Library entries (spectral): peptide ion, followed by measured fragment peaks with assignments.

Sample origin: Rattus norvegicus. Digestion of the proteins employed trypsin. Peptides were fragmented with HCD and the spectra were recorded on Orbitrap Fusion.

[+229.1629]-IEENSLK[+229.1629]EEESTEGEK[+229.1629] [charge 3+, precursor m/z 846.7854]
155.126 : 2%
156.123 : 2%
173.149 : 6%
175.156 : 2%
176.159 : 4%
186.153 : 8%
188.159 : 8%
188.166 : 2%
222.157 : 1%
229.167 : 2%
230.170 : 100% = cleaved tag
230.177 : 5%
241.082 : 2% = EE-H2O internal
248.181 : 4%
259.092 : 2% = EE internal
313.244 : 3%
315.259 : 16% = a1
343.254 : 14% = b1
376.276 : 16% = y1
392.223 : 2%
424.146 : 2%
444.302 : 5% = a2
472.297 : 14% = b2
487.308 : 2% = y2-H2O
505.318 : 3% = y2
562.340 : 14% = y3
573.345 : 4% = a3
601.340 : 10% = b3
622.885 : 2%
636.883 : 4% = b7++
687.394 : 2%
687.907 : 2%
691.383 : 5% = y4
701.404 : 4% = b8++
715.383 : 11% = b4
752.430 : 2%
765.925 : 3% = b9++
774.420 : 6% = y5-H2O
784.403 : 3% = b5-H2O
792.430 : 4% = y5
802.415 : 10% = b5
812.430 : 2% = y10++
816.450 : 2%
830.448 : 2% = b10++
830.948 : 3% = b10++ iso1
879.462 : 7% = y6
887.503 : 3% = a6
897.489 : 2% = b6-H2O
912.491 : 2% = y12++
915.497 : 5% = b6
930.508 : 2%
932.524 : 4%
989.008 : 2% = b13++
1008.505 : 4% = y7
1059.550 : 2%
1115.632 : 2%
1118.639 : 2%
1137.547 : 3% = y8
1182.104 : 2%
1190.610 : 2%
1191.113 : 4%
1192.614 : 5%
1248.580 : 2% = y9-H2O
1266.589 : 3% = y9
Match confidence: 99%